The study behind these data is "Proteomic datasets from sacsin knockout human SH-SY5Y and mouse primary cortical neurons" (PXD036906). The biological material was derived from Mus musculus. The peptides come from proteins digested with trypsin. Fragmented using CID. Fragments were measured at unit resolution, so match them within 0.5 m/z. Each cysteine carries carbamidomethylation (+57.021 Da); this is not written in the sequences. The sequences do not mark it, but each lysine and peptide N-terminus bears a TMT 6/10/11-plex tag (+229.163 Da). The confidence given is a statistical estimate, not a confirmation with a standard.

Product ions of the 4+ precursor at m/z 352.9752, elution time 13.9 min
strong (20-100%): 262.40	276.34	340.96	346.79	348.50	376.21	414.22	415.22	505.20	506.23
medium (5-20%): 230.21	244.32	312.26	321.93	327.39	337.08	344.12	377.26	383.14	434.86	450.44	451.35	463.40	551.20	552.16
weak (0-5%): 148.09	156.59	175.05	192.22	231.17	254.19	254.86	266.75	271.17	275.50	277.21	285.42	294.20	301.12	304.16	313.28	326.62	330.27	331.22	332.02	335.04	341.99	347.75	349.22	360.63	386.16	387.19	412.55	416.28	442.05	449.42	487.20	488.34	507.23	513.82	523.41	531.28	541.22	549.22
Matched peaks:
- y1+, 175.05
- y5++, 271.17
- y2+, 312.26
- precursor-H2O++++, 348.50
- y3+, 383.14
- b4++, 434.86
- b5++, 463.40
- b6++, 513.82
- y5+, 541.22
Proposed sequence: KLPAGTAHR, fairly high
PTMs: only the fixed ones | Formula: C57[13C]8H111N17[15N]2O15 | Monoisotopic mass: 1407.8716 Da | Error: +0.1 ppm | Share of listed intensity explained: 19% | Bond coverage: 5 of 8 | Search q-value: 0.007 | Protein match: Ribosomal RNA processing protein 1 homolog A (Rrp1, P56183) | Stretches of unproven order: K1-A4